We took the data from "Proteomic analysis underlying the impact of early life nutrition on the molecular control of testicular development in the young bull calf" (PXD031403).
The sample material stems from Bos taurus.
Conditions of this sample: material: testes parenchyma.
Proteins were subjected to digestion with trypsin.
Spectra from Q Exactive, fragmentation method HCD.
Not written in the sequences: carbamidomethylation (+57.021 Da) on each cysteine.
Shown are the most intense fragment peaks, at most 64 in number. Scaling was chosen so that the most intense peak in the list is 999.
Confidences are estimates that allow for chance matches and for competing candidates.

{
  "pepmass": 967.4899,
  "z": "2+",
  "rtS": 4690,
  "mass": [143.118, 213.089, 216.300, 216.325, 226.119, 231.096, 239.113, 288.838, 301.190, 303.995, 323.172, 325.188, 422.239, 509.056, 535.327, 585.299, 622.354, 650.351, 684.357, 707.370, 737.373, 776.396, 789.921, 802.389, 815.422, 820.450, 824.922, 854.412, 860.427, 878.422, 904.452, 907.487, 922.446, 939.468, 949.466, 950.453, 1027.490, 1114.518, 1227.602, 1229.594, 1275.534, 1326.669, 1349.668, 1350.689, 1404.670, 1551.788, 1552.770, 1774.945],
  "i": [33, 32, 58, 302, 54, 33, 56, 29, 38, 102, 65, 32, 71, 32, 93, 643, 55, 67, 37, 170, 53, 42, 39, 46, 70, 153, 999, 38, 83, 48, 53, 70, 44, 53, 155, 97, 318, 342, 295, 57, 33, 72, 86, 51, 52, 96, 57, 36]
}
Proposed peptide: GIDPPQVLSPDMVPPSER
Chance of being right: 0.99
PTMs: none
Molecular formula: C84H136N22O28S
Calculated monoisotopic mass: 1932.9615 Da
Explained intensity: 68%
Protein's organism: Bos taurus
Order taken from the database: G1-D3, P5-Q6, P10-M12, P14-R18
Annotation:
585.299 → y5
684.357 → y6
1027.490 → y9
1114.518 → y10
1227.602 → y11
1326.669 → y12
1551.788 → y14
776.396 → y14++
824.922 → y15++
707.370 → b7
820.450 → b8
907.487 → b9
1349.668 → b13
143.118 → a2
213.089 → internal DP
226.119 → internal PQ
323.172 → internal PPQ
325.188 → internal PQV
422.239 → internal PPQV
535.327 → internal PPQVL
622.354 → internal PPQVLS